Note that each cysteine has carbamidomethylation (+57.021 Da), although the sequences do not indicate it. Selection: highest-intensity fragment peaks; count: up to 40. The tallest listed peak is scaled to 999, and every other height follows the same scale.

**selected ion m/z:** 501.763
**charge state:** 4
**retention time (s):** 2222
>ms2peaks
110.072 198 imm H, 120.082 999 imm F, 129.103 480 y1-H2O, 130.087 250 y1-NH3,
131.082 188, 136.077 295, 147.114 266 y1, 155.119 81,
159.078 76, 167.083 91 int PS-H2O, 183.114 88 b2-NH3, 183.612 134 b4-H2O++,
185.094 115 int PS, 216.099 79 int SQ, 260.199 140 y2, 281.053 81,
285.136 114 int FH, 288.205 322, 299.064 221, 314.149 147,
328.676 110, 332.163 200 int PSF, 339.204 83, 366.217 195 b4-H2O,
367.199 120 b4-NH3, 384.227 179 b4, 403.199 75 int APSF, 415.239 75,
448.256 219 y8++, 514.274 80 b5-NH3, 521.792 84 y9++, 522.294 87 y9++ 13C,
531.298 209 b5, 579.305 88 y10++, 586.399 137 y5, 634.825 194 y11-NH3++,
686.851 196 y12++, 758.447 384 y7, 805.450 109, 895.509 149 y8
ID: KAPSFTSQDFHGDVNLLK
Chance of being right: 99%
Modified residues: none | Calculated monoisotopic mass: 2003.0112 Da | Share of listed intensity explained: 76%

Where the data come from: The sample is from Homo sapiens. Which fragmentation method? HCD.